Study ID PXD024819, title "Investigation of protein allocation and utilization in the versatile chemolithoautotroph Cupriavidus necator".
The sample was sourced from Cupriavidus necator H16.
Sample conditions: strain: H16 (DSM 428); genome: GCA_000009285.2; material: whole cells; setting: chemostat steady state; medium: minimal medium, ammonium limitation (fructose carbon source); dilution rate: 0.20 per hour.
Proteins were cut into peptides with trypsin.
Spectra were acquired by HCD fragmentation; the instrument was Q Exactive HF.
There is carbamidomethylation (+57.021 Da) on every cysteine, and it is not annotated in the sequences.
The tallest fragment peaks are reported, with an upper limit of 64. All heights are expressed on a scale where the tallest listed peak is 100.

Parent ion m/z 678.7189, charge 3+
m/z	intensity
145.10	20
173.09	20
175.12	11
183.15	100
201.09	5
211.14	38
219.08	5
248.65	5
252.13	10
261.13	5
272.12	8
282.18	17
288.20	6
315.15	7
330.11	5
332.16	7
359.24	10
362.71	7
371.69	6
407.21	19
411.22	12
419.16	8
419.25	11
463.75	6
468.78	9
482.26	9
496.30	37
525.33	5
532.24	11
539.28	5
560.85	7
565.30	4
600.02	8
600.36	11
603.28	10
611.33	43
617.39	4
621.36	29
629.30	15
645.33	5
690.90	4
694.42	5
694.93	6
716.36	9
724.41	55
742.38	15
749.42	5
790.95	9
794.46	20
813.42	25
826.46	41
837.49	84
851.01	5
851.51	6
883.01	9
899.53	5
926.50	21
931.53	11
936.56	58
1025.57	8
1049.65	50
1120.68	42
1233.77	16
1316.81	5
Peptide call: ATPIAEAM[Oxidation]LALVLIDHALR
How sure: 0.99
Calculated monoisotopic mass: 2033.1343 Da; Error: +0.3 ppm; Cleavages seen: 16 of 18; From protein: Chorismate synthase (aroC, Q0KC14); Precursor neutral mass: 2033.135 Da; Order not shown by the fragments: A1-T2, E6-A7
Fragment assignments: y1 = 175.12, y2 = 288.20, y3 = 359.24, y4 = 496.30, y4^2 = 248.65, y5 = 611.33, y6 = 724.41, y6^2 = 362.71, y7 = 837.49, y7^2 = 419.25, y8 = 936.56, y8^2 = 468.78, y9 = 1049.65, y9^2 = 525.33, y10 = 1120.68, y10^2 = 560.85, y11 = 1233.77, y11^2 = 617.39, y12^2 = 690.90, y14^2 = 790.95, y15^2 = 826.46, y16^2 = 883.01, y17^2 = 931.53, y17^3 = 621.36, b2 = 173.09, y12-64 = 1316.81, y15-64^2 = 794.46, y16-64^2 = 851.01, y17-64^2 = 899.53, b3-18 = 252.13, b6-18 = 565.30, a2 = 145.10, int. PI-28 = 183.15, int. AE = 201.09, int. PI = 211.14, int. AM[Oxidation] = 219.08, int. M[Oxidation]L = 261.13, int. AEA = 272.12, int. PIA = 282.18, int. AM[Oxidation]L = 332.16, int. PIAE = 411.22, int. AEAM[Oxidation] = 419.16, int. PIAEA = 482.26, int. PIAEAM[Oxidation] = 629.30, y16-64^2+i = 851.51